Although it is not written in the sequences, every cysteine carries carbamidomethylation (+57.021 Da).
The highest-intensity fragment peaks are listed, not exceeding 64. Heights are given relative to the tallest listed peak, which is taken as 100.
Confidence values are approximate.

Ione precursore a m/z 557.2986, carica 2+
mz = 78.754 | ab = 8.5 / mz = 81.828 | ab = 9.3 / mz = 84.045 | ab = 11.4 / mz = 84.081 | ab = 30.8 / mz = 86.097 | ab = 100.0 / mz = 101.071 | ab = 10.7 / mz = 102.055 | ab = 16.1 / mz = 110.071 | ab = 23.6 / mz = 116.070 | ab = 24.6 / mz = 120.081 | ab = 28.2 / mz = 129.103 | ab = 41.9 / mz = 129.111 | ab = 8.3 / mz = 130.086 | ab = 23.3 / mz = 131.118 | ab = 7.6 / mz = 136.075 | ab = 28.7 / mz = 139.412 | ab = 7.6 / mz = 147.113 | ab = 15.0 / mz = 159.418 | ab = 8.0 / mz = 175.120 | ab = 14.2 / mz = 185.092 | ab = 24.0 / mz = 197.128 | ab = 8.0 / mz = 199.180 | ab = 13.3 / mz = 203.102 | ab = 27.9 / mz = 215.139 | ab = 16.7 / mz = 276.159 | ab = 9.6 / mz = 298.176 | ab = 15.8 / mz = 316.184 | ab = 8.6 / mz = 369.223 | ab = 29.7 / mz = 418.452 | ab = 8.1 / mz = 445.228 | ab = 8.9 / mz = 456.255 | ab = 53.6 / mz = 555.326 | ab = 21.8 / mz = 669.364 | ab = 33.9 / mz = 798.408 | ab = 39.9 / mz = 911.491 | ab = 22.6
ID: TTLENVSPPR
Assignment confidence: 99%
Next best: none close
Chemical formula: C47H80N14O17
Monoisotopic mass: 1112.5826 Da
Protein: Fibronectin (FN1, P02751)
Protein positions: 1900-1909
Observed mass: 1112.583 Da
Peaks accounted for: 84.045 (immonium E-H2O), 86.097 (immonium L/I), 102.055 (immonium E), 175.120 (y1), 185.092 (b2-H2O), 197.128 (int TL-H2O), 203.102 (b2), 215.139 (int TL), 298.176 (b3-H2O), 316.184 (b3), 369.223 (y3), 445.228 (b4), 456.255 (y4), 555.326 (y5), 669.364 (y6), 798.408 (y7), 911.491 (y8)

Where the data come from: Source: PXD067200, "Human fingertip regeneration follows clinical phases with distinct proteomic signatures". The sample was taken from Homo sapiens. Human fingertip amputations were treated with a silicone finger cap with a reservoir from which wound fluid was collected at regular intervals during regeneration. Wound fluid proteomes were profiled by gel-based LC-MS/MS to characterize four clinically defined regeneration phases (coagulation, hypergranulation, proliferation, epithelialization). Each wound fluid sample was separated on a gel and cut into several regions that were measured separately. Proteins were proteolysed with trypsin. MS/MS acquired on Q Exactive HF.